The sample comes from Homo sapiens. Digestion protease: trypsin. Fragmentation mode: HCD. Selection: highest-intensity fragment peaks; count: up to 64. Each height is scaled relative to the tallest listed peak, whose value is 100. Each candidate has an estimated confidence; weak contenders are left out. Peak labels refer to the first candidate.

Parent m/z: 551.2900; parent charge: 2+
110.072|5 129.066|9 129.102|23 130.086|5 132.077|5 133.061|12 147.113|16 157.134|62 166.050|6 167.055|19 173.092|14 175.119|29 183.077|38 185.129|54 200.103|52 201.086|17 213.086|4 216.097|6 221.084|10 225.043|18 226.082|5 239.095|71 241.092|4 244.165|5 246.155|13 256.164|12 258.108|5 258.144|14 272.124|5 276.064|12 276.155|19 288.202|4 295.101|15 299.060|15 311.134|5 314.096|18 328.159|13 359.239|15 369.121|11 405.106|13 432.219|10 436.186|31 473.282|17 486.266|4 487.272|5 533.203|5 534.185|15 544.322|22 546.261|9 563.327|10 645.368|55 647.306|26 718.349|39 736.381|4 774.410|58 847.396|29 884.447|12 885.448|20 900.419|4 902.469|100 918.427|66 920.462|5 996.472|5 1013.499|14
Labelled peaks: 175.12 is y1 +R, 288.20 is y2 +I, 359.24 is y3 +A, 473.28 is y4 +N, 544.32 is y5 +A, 645.37 is y6 +T, 774.41 is y7 +E, 902.47 is y8 +Q, 200.10 is b2 +AQ, 328.16 is b3 +Q, 884.45 is y8-H2O, 885.45 is y8-NH3, 1013.50 is y9-NH3, 183.08 is b2-NH3, 311.13 is b3-NH3
Shortlist:
1. AQQETANAIR (confidence 0.90)
Calculated mass: 1100.5574 Da
Precursor mass error: +7.3 ppm
Share of listed intensity explained: 36%
Cleavages seen: 8 of 9
Protein's organism: Homo sapiens
Measured neutral mass: 1100.565 Da
Residues whose order the peaks leave open: A1-Q2